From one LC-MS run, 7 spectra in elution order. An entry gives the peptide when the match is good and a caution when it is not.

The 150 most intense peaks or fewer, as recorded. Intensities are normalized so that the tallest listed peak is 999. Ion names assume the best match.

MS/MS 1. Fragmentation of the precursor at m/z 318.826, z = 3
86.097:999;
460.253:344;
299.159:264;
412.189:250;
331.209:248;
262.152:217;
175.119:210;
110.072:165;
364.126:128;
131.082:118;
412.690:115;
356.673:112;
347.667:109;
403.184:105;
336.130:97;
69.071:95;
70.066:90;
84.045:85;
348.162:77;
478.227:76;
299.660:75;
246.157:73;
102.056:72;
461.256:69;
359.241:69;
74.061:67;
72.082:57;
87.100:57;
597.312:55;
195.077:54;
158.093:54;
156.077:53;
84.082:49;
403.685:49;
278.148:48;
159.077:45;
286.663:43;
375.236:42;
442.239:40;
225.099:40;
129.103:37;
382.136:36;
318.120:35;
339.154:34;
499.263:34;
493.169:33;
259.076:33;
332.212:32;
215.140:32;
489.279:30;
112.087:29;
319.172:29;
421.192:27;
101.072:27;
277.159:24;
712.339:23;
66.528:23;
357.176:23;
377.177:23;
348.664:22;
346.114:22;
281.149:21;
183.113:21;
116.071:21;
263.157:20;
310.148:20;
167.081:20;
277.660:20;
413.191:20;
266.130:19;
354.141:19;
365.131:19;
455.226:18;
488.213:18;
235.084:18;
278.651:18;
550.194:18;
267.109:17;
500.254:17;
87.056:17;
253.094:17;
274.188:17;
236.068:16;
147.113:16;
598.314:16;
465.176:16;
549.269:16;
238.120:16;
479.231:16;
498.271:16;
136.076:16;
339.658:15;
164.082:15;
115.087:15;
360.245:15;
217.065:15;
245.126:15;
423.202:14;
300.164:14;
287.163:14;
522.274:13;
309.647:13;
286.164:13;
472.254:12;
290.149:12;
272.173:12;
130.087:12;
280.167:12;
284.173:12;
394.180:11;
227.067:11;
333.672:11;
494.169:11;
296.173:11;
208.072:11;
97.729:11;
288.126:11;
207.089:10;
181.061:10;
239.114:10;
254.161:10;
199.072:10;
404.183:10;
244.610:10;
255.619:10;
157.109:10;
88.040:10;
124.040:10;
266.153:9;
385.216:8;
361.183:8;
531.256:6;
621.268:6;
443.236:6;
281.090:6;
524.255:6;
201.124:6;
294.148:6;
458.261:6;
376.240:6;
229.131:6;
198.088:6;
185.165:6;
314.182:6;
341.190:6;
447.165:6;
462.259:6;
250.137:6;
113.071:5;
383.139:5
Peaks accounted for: 147.113 is y1 +K; 74.061 is y1++; 131.082 is y2++ +N; 421.192 is y8++; 201.124 is b2 +LS; 290.149 is b6++; 347.667 is b7++ +D; 129.103 is y1-H2O; 130.087 is y1-NH3; 455.226 is y4-H2O; 412.189 is y8-H2O++; 183.113 is b2-H2O; 281.149 is b6-H2O++; 70.066 is P immonium; 84.082 is K-NH3 immonium; 86.097 is L/I immonium; 87.056 is N immonium; 88.040 is D immonium; 110.072 is H immonium; 87.100 is L/I immonium iso1; 412.690 is y8-H2O++ iso1; 413.191 is y8-H2O++ iso2
Proposed peptides:
  LSSGHPDNK 40%
  TYVNSQSR 5%
  other 55%
More than one peptide fits the precursor and some of the fragments.
Precursor neutral mass: 953.456 Da

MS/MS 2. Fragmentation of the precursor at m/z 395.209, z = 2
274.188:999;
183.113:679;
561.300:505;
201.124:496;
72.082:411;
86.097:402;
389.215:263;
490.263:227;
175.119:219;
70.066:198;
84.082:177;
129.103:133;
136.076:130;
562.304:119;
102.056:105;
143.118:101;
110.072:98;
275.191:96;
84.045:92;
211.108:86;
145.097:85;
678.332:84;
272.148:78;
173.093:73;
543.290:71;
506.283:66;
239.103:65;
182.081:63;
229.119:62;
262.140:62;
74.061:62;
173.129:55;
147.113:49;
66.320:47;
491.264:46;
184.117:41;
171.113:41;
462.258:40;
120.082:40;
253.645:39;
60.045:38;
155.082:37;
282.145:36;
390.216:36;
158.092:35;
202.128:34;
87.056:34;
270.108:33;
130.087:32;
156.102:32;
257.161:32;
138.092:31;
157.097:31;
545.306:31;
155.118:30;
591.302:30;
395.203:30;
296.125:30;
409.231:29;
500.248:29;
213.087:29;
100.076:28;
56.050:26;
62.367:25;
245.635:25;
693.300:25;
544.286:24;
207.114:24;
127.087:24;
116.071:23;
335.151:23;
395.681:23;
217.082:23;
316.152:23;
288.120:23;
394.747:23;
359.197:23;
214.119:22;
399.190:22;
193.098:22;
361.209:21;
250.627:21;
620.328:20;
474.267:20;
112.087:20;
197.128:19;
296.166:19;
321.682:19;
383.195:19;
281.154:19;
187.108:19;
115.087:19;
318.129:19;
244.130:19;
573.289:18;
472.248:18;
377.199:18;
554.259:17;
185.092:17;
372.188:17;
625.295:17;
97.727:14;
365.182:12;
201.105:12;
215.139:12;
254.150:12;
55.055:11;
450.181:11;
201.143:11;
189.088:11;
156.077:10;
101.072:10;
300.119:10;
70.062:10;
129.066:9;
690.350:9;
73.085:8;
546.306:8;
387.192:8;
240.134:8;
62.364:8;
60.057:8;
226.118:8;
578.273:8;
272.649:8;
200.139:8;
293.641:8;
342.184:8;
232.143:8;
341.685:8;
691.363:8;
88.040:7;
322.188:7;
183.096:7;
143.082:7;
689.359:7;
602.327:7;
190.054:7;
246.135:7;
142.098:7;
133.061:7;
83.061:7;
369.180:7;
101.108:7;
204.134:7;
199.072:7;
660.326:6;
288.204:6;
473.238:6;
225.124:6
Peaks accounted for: 175.119 is y1 +R; 274.188 is y2 +V; 389.215 is y3 +D; 490.263 is y4 +T; 245.635 is y4++; 561.300 is y5 +A; 281.154 is y5++; 229.119 is b2 +EV; 158.092 is y1-NH3; 257.161 is y2-NH3; 372.188 is y3-NH3; 472.248 is y4-H2O; 473.238 is y4-NH3; 543.290 is y5-H2O; 272.148 is y5-H2O++; 321.682 is y6-H2O++; 211.108 is b2-H2O; 282.145 is b3-H2O; 383.195 is b4-H2O; 102.056 is a1; 201.124 is a2; 143.118 is int VA-CO; 145.097 is int AT-CO; 155.082 is int AT-H2O; 171.113 is int VA; 173.093 is int AT; 189.088 is int TD-CO; 199.072 is int TD-H2O; 217.082 is int TD; 270.108 is int ATD-H2O; 288.120 is int ATD; 316.152 is int TDV; 72.082 is V immonium; 74.061 is T immonium; 84.045 is E-H2O immonium; 88.040 is D immonium; 112.087 is R-NH3 immonium; 73.085 is V immonium iso1; 202.128 is a2 iso1; 246.135 is y4++ iso1; 272.649 is y5-H2O++ iso1; 275.191 is y2 iso1; 390.216 is y3 iso1; 491.264 is y4 iso1; 562.304 is y5 iso1
Proposed peptides:
  EVATDVR 75%
  SIDAEVR 15%
More than one peptide fits the precursor and some of the fragments.
Precursor neutral mass: 788.403 Da

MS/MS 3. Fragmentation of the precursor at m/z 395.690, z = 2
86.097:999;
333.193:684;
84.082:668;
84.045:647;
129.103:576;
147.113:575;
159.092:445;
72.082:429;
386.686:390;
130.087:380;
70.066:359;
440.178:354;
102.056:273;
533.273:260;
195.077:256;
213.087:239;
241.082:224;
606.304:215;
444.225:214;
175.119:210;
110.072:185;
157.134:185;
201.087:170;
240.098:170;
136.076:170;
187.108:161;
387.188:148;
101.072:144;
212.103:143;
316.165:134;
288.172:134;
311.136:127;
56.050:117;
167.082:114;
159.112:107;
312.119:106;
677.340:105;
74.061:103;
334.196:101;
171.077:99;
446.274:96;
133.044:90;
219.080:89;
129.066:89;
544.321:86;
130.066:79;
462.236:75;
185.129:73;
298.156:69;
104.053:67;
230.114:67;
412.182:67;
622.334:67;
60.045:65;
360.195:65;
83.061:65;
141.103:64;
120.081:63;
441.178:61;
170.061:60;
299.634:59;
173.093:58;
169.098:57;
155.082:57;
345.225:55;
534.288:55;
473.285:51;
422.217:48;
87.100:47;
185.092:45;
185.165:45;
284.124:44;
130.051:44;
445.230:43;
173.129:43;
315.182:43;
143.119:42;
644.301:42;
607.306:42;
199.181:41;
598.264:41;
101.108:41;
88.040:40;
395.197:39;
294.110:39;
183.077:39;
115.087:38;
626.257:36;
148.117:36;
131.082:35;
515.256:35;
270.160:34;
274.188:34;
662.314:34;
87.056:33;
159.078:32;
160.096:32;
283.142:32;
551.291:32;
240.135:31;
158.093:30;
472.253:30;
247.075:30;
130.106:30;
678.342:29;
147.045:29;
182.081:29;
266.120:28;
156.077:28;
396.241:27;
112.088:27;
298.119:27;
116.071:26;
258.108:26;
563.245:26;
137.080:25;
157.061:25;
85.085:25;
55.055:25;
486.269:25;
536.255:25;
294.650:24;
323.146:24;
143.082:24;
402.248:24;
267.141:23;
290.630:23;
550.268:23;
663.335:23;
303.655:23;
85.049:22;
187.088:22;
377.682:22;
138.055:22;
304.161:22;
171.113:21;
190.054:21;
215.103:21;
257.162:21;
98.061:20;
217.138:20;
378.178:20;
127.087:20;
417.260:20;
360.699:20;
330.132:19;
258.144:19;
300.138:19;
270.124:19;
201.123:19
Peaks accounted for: 175.119 is y1 +R; 333.193 is y3 +GT; 462.236 is y4 +E; 533.273 is y5 +A; 267.141 is y5++; 662.314 is y6 +E; 258.108 is b2 +QE; 158.093 is y1-NH3; 315.182 is y3-H2O; 316.165 is y3-NH3; 444.225 is y4-H2O; 515.256 is y5-H2O; 644.301 is y6-H2O; 323.146 is y6-NH3++; 240.098 is b2-H2O; 241.082 is b2-NH3; 311.136 is b3-H2O; 312.119 is b3-NH3; 440.178 is b4-H2O; 598.264 is b6-H2O; 101.072 is a1; 230.114 is a2; 386.686 is p-H2O++; 330.132 is int EAE; 74.061 is T immonium; 84.045 is E-H2O immonium; 102.056 is E immonium; 112.088 is R-NH3 immonium; 85.049 is E-H2O immonium iso1; 334.196 is y3 iso1; 387.188 is p-H2O++ iso1; 441.178 is b4-H2O iso1; 445.230 is y4-H2O iso1
Proposed peptides:
  QEAEGTR 99%
Mods: none
Share of listed intensity explained: 32%
Backbone bonds with an ion: 5 of 6
Precursor neutral mass: 789.365 Da

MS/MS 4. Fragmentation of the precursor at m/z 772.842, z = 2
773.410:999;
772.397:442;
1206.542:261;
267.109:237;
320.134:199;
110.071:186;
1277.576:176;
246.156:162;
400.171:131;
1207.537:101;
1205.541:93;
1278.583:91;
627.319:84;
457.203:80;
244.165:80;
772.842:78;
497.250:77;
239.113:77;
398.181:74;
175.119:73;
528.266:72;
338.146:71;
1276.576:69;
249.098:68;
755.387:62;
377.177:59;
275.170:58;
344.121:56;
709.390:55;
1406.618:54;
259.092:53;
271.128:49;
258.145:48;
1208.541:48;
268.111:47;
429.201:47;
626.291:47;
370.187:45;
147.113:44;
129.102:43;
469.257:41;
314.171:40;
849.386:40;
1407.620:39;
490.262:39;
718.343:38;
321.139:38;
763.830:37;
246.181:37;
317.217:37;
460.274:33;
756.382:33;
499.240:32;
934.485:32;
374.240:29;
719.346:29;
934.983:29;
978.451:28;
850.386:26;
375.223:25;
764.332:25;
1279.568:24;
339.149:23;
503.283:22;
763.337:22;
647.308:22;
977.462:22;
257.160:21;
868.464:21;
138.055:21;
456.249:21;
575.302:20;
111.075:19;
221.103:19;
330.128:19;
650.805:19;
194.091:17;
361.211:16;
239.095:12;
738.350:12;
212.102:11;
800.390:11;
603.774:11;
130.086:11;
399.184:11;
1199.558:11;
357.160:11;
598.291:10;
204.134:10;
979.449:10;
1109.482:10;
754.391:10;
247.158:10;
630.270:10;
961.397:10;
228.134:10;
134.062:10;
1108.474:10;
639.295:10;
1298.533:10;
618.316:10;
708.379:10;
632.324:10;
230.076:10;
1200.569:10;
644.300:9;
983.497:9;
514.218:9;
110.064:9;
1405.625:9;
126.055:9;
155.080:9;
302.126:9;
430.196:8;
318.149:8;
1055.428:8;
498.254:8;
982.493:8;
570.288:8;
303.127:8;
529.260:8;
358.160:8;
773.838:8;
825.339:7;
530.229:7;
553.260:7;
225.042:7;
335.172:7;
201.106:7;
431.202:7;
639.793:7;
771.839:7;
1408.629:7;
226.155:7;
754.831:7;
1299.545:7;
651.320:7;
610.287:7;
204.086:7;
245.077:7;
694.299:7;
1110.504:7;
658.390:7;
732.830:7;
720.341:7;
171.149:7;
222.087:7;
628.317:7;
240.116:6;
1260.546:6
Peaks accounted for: 175.119 is y1 +R; 377.177 is y3 +SD; 490.262 is y4 +I; 627.319 is y5 +H; 868.464 is y7 +LQ; 1199.558 is y10 +GC(+57.02)N; 650.805 is y11++ +T; 245.077 is b2 +ED; 1055.428 is b9; 610.287 is y5-NH3; 738.350 is y6-NH3; 763.830 is p-H2O++; 772.842 is p++; 110.071 is H immonium; 111.075 is H immonium iso1; 628.317 is y5 iso1; 764.332 is p-H2O++ iso1; 1200.569 is y10 iso1
Proposed peptides:
  EDTGC(+57.02)NLQHISDR 90%
Mods: carbamidomethylation on C5
Share of listed intensity explained: 11%
Backbone bonds with an ion: 7 of 12
Precursor neutral mass: 1543.669 Da

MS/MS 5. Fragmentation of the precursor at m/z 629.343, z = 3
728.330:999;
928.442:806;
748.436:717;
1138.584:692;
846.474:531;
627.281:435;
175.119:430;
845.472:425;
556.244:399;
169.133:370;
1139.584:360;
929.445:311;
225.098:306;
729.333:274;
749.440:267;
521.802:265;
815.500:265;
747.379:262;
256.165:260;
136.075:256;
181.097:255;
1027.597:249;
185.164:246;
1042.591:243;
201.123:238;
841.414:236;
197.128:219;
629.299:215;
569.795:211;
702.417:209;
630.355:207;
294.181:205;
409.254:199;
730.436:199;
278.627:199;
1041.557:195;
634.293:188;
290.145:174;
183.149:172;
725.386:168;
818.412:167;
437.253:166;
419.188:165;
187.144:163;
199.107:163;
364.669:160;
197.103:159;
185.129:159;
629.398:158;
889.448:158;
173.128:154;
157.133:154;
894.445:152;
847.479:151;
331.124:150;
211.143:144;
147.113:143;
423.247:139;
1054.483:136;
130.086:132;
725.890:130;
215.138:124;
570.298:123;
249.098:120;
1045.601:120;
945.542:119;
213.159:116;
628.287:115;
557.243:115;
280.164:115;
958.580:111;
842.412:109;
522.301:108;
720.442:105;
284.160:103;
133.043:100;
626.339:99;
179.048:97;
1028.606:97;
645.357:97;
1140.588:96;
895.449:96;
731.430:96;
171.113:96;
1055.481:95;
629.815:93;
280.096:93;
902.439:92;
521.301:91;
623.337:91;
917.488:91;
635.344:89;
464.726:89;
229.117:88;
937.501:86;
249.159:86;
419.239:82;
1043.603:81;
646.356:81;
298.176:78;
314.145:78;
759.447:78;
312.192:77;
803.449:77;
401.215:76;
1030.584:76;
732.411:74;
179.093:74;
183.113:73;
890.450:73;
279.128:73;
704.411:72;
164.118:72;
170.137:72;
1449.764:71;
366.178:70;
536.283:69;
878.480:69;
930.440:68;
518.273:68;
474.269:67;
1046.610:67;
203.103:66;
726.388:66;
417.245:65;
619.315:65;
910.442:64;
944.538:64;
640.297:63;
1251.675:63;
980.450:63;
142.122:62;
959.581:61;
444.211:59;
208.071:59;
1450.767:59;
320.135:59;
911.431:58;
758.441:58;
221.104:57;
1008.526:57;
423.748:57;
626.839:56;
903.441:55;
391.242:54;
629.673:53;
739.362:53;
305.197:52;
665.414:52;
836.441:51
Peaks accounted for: 175.119 is y1 +R; 290.145 is y2 +D; 419.188 is y3 +E; 556.244 is y4 +H; 278.627 is y4++; 627.281 is y5 +A; 314.145 is y5++; 728.330 is y6 +T; 364.669 is y6++; 841.414 is y7 +I; 928.442 is y8 +S; 464.726 is y8++; 1138.584 is y10 +PI; 569.795 is y10++; 1251.675 is y11 +L; 626.339 is y11++; 1449.764 is y13 +PT; 725.386 is y13++; 213.159 is b2 +VI; 437.253 is b4 +SH; 635.344 is b6 +PT; 748.436 is b7 +L; 423.247 is b8++ +P; 1045.601 is b10 +IS; 910.442 is y8-H2O; 419.239 is b4-H2O; 1027.597 is b10-H2O; 185.164 is a2; 409.254 is a4; 720.442 is a7; 623.337 is p-H2O+++; 171.113 is int PT-CO; 173.128 is int IS-CO; 181.097 is int PT-H2O; 183.113 is int IS-H2O; 183.149 is int LP-CO; 187.144 is int TL-CO; 197.103 is int SH-CO; 197.128 is int TL-H2O; 199.107 is int PT; 201.123 is int IS; 211.143 is int LP; 215.138 is int TL; 225.098 is int SH; 280.164 is int PIS-H2O; 294.181 is int PTL-H2O; 298.176 is int PIS; 312.192 is int PTL; 279.128 is y4++ iso1; 423.748 is b8++ iso1; 557.243 is y4 iso1; 570.298 is y10++ iso1; 626.839 is y11++ iso1; 628.287 is y5 iso1; 725.890 is y13++ iso1; 726.388 is y13++ iso2; 729.333 is y6 iso1; 749.440 is b7 iso1; 842.412 is y7 iso1; 929.445 is y8 iso1; 930.440 is y8 iso2; 1028.606 is b10-H2O iso1; 1046.610 is b10 iso1; 1139.584 is y10 iso1; 1140.588 is y10 iso2; 1450.767 is y13 iso1
Proposed peptides:
  VISHPTLPISITAHEDR 99%
Mods: none
Share of listed intensity explained: 56%
Backbone bonds with an ion: 13 of 16
Precursor neutral mass: 1885.007 Da

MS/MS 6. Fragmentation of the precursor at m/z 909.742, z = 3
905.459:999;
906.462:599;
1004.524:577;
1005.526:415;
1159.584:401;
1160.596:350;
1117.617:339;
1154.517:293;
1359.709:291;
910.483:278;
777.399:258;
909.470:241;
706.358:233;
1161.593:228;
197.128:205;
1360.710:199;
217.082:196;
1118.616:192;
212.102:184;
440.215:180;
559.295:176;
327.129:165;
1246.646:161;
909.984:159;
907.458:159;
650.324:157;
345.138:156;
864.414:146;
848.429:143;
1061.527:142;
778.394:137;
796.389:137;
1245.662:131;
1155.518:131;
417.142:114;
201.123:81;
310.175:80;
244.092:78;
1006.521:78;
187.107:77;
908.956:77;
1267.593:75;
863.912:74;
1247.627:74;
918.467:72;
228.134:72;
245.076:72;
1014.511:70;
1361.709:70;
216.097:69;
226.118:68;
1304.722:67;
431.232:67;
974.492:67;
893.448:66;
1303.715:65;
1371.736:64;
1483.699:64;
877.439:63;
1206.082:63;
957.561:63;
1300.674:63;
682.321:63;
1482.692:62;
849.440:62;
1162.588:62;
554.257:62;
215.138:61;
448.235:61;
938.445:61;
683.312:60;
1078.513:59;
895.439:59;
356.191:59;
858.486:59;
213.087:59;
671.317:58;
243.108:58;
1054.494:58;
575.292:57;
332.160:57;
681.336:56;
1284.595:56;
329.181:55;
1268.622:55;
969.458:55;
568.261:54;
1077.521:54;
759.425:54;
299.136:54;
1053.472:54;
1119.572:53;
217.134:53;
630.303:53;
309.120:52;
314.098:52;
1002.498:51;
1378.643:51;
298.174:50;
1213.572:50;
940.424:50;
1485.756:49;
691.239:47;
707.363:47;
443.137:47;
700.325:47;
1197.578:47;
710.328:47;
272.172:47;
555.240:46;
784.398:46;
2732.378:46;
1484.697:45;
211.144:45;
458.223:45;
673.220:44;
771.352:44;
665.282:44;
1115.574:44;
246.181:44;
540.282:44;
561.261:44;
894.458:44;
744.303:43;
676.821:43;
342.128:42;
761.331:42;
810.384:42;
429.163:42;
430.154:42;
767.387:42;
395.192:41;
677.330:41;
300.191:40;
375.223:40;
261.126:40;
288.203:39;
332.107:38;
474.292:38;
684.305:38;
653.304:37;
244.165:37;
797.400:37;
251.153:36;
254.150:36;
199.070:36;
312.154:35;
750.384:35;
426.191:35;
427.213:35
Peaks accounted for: 310.175 is y2 +YK; 568.261 is y4 +EE; 810.384 is y6 +EL; 938.445 is y7 +Q; 1053.472 is y8 +D; 1154.517 is y9 +T; 1267.593 is y10 +L; 1482.692 is y12 +SQ; 863.912 is y14++ +PF; 969.458 is y16++ +PN; 245.076 is b2 +DE; 332.107 is b3 +S; 691.239 is b6 +EET; 1378.643 is y11-NH3; 314.098 is b3-H2O; 443.137 is b4-H2O; 217.082 is a2; 864.414 is y14++ iso1; 1155.518 is y9 iso1; 1483.699 is y12 iso1; 1484.697 is y12 iso2
Proposed peptides:
  DESEETVPNPFSQLTDQELEEYK 90%
Mods: none
Share of listed intensity explained: 12%
Backbone bonds with an ion: 13 of 22
Precursor neutral mass: 2726.204 Da
Probable second peptide in the scan: ENTLNQLVGAAFGAAGQR, charge 2, m/z 908.97; its peaks: 244.092 is b2; 345.138 is b3; 431.232 is y4; 458.223 is b4; 559.295 is y6; 700.325 is b6; 706.358 is y7; 777.399 is y8; 905.459 is y10; 1004.524 is y11; 1245.662 is y13; 1359.709 is y14

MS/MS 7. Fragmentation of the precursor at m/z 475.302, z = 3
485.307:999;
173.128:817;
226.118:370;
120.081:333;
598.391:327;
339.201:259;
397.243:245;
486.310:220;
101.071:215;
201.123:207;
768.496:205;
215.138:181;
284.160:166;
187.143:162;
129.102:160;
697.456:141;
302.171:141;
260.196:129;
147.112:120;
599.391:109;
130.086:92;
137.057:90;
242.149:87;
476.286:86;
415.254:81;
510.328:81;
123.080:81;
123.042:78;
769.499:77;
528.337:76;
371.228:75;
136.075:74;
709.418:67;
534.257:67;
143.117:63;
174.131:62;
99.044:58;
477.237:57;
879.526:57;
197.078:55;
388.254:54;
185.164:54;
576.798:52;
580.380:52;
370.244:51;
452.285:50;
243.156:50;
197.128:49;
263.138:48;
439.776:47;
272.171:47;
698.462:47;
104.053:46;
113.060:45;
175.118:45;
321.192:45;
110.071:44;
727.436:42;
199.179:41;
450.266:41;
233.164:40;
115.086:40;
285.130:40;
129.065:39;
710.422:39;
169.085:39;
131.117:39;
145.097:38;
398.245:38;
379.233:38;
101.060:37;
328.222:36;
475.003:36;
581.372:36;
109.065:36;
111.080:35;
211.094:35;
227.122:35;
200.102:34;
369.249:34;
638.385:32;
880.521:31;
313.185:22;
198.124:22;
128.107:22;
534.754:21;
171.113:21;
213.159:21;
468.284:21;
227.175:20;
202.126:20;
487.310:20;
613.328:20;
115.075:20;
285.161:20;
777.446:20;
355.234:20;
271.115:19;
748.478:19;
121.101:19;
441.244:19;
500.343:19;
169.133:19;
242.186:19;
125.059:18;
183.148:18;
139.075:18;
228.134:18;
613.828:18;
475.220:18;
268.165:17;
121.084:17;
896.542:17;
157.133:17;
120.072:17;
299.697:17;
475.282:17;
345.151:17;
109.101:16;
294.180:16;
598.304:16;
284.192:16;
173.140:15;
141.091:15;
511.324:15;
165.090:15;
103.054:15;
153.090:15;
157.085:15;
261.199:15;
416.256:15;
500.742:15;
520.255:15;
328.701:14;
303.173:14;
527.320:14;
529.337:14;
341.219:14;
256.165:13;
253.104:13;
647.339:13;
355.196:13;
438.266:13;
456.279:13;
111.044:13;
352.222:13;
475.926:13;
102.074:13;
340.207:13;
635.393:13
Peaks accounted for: 147.112 is y1 +K; 260.196 is y2 +I; 388.254 is y3 +Q; 485.307 is y4 +P; 243.156 is y4++; 598.391 is y5 +L; 299.697 is y5++; 697.456 is y6 +V; 768.496 is y7 +A; 896.542 is y8 +Q; 201.123 is b2 +SL; 302.171 is b3 +T; 415.254 is b4 +L; 528.337 is b5 +L; 727.436 is b7 +QA; 129.102 is y1-H2O; 130.086 is y1-NH3; 242.186 is y2-H2O; 370.244 is y3-H2O; 371.228 is y3-NH3; 468.284 is y4-NH3; 581.372 is y5-NH3; 879.526 is y8-NH3; 284.160 is b3-H2O; 397.243 is b4-H2O; 510.328 is b5-H2O; 638.385 is b6-H2O; 709.418 is b7-H2O; 173.128 is a2; 500.343 is a5; 143.117 is int AV-CO; 171.113 is int AV; 185.164 is int VL-CO; 187.143 is int LT-CO; 197.128 is int LT-H2O; 198.124 is int PQ-CO; 199.179 is int LL-CO; 200.102 is int QA; 213.159 is int VL; 215.138 is int LT; 226.118 is int PQ; 227.175 is int LL; 242.149 is int LQ; 313.185 is int LQA; 328.222 is int LTL; 339.201 is int LPQ; 355.234 is int LLQ; 452.285 is int LPQI; 456.279 is int TLLQ; 101.071 is Q immonium; 102.074 is Q immonium iso1; 174.131 is a2 iso1; 202.126 is b2 iso1; 227.122 is int PQ iso1; 261.199 is y2 iso1; 285.161 is b3-H2O iso1; 303.173 is b3 iso1; 340.207 is int LPQ iso1; 398.245 is b4-H2O iso1; 416.256 is b4 iso1; 486.310 is y4 iso1; 487.310 is y4 iso2; 529.337 is b5 iso1; 599.391 is y5 iso1; 698.462 is y6 iso1; 710.422 is b7-H2O iso1; 769.499 is y7 iso1
Proposed peptides:
  SLTLLQAVLPQIK 99%
Mods: none
Share of listed intensity explained: 71%
Backbone bonds with an ion: 11 of 12
Precursor neutral mass: 1422.884 Da

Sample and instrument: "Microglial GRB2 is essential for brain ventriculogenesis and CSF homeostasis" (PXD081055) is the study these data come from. Biological source: Mus musculus. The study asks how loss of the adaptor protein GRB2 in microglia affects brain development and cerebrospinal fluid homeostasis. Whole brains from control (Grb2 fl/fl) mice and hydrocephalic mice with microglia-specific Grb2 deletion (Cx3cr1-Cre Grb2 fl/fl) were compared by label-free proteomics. Sample details: material: whole brain; genotype: wild type (Grb2 fl/fl control). Protease used: trypsin. Acquisition: HCD on Q Exactive Plus.